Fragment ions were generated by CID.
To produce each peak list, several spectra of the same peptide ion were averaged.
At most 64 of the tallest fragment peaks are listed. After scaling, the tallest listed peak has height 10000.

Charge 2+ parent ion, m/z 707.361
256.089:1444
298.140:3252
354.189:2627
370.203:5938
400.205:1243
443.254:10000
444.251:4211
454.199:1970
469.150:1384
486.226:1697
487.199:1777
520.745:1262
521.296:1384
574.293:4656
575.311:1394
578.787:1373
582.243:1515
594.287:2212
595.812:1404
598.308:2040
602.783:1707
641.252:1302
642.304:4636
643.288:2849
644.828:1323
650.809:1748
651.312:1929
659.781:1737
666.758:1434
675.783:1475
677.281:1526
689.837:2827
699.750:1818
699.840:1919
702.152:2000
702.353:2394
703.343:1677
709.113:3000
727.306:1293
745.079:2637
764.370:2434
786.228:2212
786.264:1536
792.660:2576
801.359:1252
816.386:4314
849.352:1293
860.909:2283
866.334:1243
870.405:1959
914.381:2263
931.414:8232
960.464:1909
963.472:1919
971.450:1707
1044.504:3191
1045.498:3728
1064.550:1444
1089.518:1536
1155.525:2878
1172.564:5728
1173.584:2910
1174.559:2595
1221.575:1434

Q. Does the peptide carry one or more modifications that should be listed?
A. No, none to report.

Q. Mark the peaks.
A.
- 443.254: y4
- 574.293: y5
- 702.353: y6
- 816.386: y7
- 931.414: y8
- 1044.504: y9
- 1172.564: y10
- 650.809: y11^2
- 370.203: b3
- 598.308: b5
- 971.450: b8
- 914.381: y8-NH3
- 1155.525: y10-NH3
- 642.304: y11-NH3^2
- 444.251: y4 isotope
- 651.312: y11^2 isotope
- 1045.498: y9 isotope
- 1173.584: y10 isotope

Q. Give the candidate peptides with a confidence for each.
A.
#1 IQQIDNQMPAQK	confident

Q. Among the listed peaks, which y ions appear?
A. y4, y5, y6, y7, y8, y9, y10 and y11.